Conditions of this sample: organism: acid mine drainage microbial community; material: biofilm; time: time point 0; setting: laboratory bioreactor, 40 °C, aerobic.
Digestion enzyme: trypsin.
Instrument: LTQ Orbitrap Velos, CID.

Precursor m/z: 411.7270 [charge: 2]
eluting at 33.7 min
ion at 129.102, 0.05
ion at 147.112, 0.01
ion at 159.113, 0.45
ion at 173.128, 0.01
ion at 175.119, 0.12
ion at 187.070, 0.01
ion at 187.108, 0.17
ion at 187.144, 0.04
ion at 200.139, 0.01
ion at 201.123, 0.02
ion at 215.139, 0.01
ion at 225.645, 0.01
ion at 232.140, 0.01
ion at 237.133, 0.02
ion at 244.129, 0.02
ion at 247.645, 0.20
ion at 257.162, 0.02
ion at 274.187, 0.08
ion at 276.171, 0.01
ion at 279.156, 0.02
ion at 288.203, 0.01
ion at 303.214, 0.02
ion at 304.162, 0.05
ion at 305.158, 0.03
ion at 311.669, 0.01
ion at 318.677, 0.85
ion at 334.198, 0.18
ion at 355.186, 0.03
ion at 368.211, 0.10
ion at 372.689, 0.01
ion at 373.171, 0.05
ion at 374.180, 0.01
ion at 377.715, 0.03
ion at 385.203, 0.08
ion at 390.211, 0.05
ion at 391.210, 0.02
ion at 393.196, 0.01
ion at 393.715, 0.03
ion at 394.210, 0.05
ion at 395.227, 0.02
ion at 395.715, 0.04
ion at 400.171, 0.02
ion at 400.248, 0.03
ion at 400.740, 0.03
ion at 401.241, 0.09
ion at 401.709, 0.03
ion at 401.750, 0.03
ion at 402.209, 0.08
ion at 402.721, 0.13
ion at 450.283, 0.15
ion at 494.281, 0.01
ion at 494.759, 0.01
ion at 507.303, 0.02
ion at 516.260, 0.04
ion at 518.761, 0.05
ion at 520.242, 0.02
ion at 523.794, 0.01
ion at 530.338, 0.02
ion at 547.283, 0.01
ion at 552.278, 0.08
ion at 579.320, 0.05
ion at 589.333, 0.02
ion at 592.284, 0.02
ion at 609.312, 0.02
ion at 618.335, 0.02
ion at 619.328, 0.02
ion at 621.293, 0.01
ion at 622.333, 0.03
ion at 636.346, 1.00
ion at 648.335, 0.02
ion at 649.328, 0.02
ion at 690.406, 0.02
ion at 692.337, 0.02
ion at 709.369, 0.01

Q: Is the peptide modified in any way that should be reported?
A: No, there is none to report.

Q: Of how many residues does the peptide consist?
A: 7 amino acid residues.

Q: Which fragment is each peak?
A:
636.346,y5
318.677,y5(2+)
159.113,a2
187.108,b2
450.283,y3
402.721,p-H2O(2+)
175.119,y1
368.211,y6(2+)
373.171,b4
579.320,y4
303.214,y2
618.335,y5-H2O
244.129,b3
648.335,b6
520.242,b5
187.070,int. GE
276.171,int. FK

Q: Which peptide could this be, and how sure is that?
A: SVGEFKR - 99%

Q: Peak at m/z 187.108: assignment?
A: m/z 187.108 is due to b2, that is, the first 2 residues (SV), charge 1+.

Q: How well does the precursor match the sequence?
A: Calculated m/z: 411.7271; error: -0.1 ppm.